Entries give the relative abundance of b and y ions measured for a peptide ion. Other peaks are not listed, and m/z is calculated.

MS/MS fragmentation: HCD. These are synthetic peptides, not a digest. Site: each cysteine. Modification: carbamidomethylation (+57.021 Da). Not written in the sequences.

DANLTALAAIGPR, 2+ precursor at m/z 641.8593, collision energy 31
x=175.119 y=12.3 (y(1)+)
x=187.071 y=30.1 (b(2)+)
x=272.172 y=8.9 (y(2)+)
x=301.114 y=59.3 (b(3)+)
x=329.193 y=32.0 (y(3)+)
x=349.221 y=0.3 (y(7)++)
x=414.198 y=9.8 (b(4)+)
x=442.277 y=8.1 (y(4)+)
x=513.314 y=24.5 (y(5)+)
x=515.246 y=8.2 (b(5)+)
x=584.346 y=38.6 (y(12)++)
x=584.352 y=38.6 (y(6)+)
x=586.283 y=2.6 (b(6)+)
x=697.436 y=41.1 (y(7)+)
x=699.367 y=3.0 (b(7)+)
x=768.473 y=64.5 (y(8)+)
x=770.404 y=1.7 (b(8)+)
x=841.441 y=1.0 (b(9)+)
x=869.520 y=100.0 (y(9)+)
x=954.525 y=0.3 (b(10)+)
x=982.604 y=9.8 (y(10)+)
x=1096.647 y=2.6 (y(11)+)

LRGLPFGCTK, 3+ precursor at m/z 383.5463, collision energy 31
x=147.113 y=8.4 (y(1)+)
x=164.111 y=0.5 (b(3)++)
x=204.599 y=1.1 (y(3)++)
x=220.653 y=2.7 (b(4)++)
x=233.110 y=1.4 (y(4)++)
x=248.160 y=17.8 (y(2)+)
x=269.179 y=29.3 (b(5)++)
x=270.192 y=6.2 (b(2)+)
x=327.214 y=12.5 (b(3)+)
x=342.713 y=0.3 (b(6)++)
x=355.171 y=21.7 (y(6)++)
x=371.224 y=0.6 (b(7)++)
x=408.191 y=7.6 (y(3)+)
x=440.298 y=100.0 (b(4)+)
x=465.213 y=71.0 (y(4)+)
x=537.351 y=1.2 (b(5)+)
x=612.281 y=43.0 (y(5)+)
x=684.419 y=1.6 (b(6)+)
x=709.334 y=9.3 (y(6)+)
x=879.439 y=0.3 (y(8)+)

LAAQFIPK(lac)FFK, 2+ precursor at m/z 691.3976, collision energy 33
x=147.113 y=6.6 (y(1)+)
x=185.128 y=33.5 (b(2)+)
x=256.166 y=8.0 (b(3)+)
x=294.181 y=4.0 (y(2)+)
x=369.713 y=3.2 (y(5)++)
x=384.224 y=3.8 (b(4)+)
x=441.250 y=13.7 (y(3)+)
x=531.293 y=4.6 (b(5)+)
x=641.366 y=5.3 (y(4)+)
x=738.419 y=100.0 (y(5)+)
x=851.503 y=20.8 (y(6)+)
x=998.571 y=27.7 (y(7)+)
x=1126.630 y=4.8 (y(8)+)
x=1197.667 y=6.7 (y(9)+)
x=1268.704 y=2.3 (y(10)+)

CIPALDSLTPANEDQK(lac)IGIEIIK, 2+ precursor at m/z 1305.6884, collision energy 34
x=147.113 y=19.9 (y(1)+)
x=260.197 y=19.6 (y(2)+)
x=373.281 y=19.6 (y(3)+)
x=502.324 y=34.6 (y(4)+)
x=672.429 y=39.1 (y(6)+)
x=785.513 y=17.9 (y(7)+)
x=1113.688 y=15.0 (y(9)+)
x=1228.715 y=14.8 (y(10)+)
x=1357.757 y=13.5 (y(11)+)
x=1639.890 y=100.0 (y(14)+)
x=1740.938 y=22.5 (y(15)+)

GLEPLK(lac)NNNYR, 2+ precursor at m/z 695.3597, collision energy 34
x=171.113 y=29.2 (b(2)+)
x=175.119 y=27.3 (y(1)+)
x=300.155 y=6.1 (b(3)+)
x=338.182 y=10.5 (y(2)+)
x=440.717 y=6.3 (y(6)++)
x=452.225 y=6.9 (y(3)+)
x=497.259 y=4.1 (y(7)++)
x=545.786 y=63.8 (y(8)++)
x=566.268 y=11.4 (y(4)+)
x=680.311 y=42.7 (y(5)+)
x=880.427 y=54.2 (y(6)+)
x=993.511 y=35.7 (y(7)+)
x=1090.564 y=100.0 (y(8)+)
x=1219.607 y=8.8 (y(9)+)

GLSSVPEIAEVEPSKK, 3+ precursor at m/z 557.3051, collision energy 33
x=147.113 y=40.7 (y(1)+)
x=171.113 y=22.5 (b(2)+)
x=230.150 y=6.4 (y(4)++)
x=258.145 y=8.1 (b(3)+)
x=275.208 y=8.2 (y(2)+)
x=362.240 y=9.0 (y(3)+)
x=444.245 y=8.8 (b(5)+)
x=459.293 y=100.0 (y(4)+)
x=588.335 y=23.0 (y(5)+)
x=670.341 y=5.8 (b(7)+)
x=887.483 y=34.6 (y(8)+)

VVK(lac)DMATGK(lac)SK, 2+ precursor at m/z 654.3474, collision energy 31
x=147.113 y=10.7 (y(1)+)
x=199.144 y=52.9 (b(2)+)
x=234.145 y=28.1 (y(2)+)
x=399.260 y=28.3 (b(3)+)
x=409.210 y=1.4 (b(7)++)
x=434.261 y=10.6 (y(3)+)
x=437.721 y=0.3 (b(8)++)
x=455.221 y=1.8 (y(8)++)
x=491.282 y=38.9 (y(4)+)
x=514.287 y=13.9 (b(4)+)
x=555.279 y=36.6 (y(9)++)
x=592.330 y=46.9 (y(5)+)
x=604.813 y=11.5 (y(10)++)
x=645.328 y=6.1 (b(5)+)
x=663.367 y=52.3 (y(6)+)
x=716.365 y=4.7 (b(6)+)
x=794.408 y=61.8 (y(7)+)
x=817.412 y=1.3 (b(7)+)
x=909.435 y=100.0 (y(8)+)
x=1109.551 y=78.7 (y(9)+)
x=1161.582 y=0.2 (b(10)+)
x=1208.619 y=4.7 (y(10)+)

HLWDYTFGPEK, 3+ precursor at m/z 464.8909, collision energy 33
x=147.113 y=65.4 (y(1)+)
x=251.150 y=86.0 (b(2)+)
x=373.208 y=55.5 (y(3)+)
x=430.230 y=100.0 (y(4)+)
x=552.257 y=67.8 (b(4)+)
x=577.298 y=68.5 (y(5)+)
x=678.346 y=17.5 (y(6)+)
x=715.320 y=16.3 (b(5)+)
x=816.367 y=10.9 (b(6)+)

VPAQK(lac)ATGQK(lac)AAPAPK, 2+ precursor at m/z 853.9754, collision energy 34
x=147.113 y=8.3 (y(1)+)
x=197.128 y=18.5 (b(2)+)
x=244.166 y=100.0 (y(2)+)
x=268.166 y=12.9 (b(3)+)
x=315.203 y=9.4 (y(3)+)
x=396.224 y=21.3 (b(4)+)
x=412.255 y=89.8 (y(4)+)
x=483.293 y=32.2 (y(5)+)
x=554.330 y=17.5 (y(6)+)
x=577.314 y=14.8 (b(10)++)
x=596.340 y=15.7 (b(5)+)
x=648.351 y=2.0 (b(12)++)
x=656.367 y=1.6 (y(12)++)
x=667.377 y=10.8 (b(6)+)
x=720.396 y=4.7 (y(13)++)
x=754.446 y=16.2 (y(7)+)
x=768.425 y=3.9 (b(7)+)
x=804.441 y=25.5 (y(15)++)
x=825.446 y=2.2 (b(8)+)
x=882.504 y=5.4 (y(8)+)
x=939.526 y=34.4 (y(9)+)
x=953.505 y=12.1 (b(9)+)
x=1040.573 y=51.4 (y(10)+)
x=1111.611 y=71.9 (y(11)+)
x=1153.621 y=6.5 (b(10)+)
x=1224.658 y=6.1 (b(11)+)
x=1295.695 y=8.4 (b(12)+)
x=1311.727 y=39.4 (y(12)+)
x=1439.785 y=8.2 (y(13)+)
x=1510.822 y=24.5 (y(14)+)

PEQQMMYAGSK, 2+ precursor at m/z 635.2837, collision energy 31
x=147.113 y=100.0 (y(1)+)
x=227.103 y=39.5 (b(2)+)
x=234.145 y=8.6 (y(2)+)
x=291.166 y=20.6 (y(3)+)
x=355.161 y=16.4 (b(3)+)
x=362.203 y=17.2 (y(4)+)
x=394.177 y=4.6 (y(7)++)
x=483.220 y=16.4 (b(4)+)
x=525.267 y=23.8 (y(5)+)
x=586.757 y=2.0 (y(10)++)
x=614.260 y=1.3 (b(5)+)
x=656.307 y=13.7 (y(6)+)
x=745.301 y=3.2 (b(6)+)
x=787.348 y=8.0 (y(7)+)
x=908.364 y=0.6 (b(7)+)
x=915.406 y=19.5 (y(8)+)
x=1043.465 y=17.8 (y(9)+)
x=1172.507 y=15.1 (y(10)+)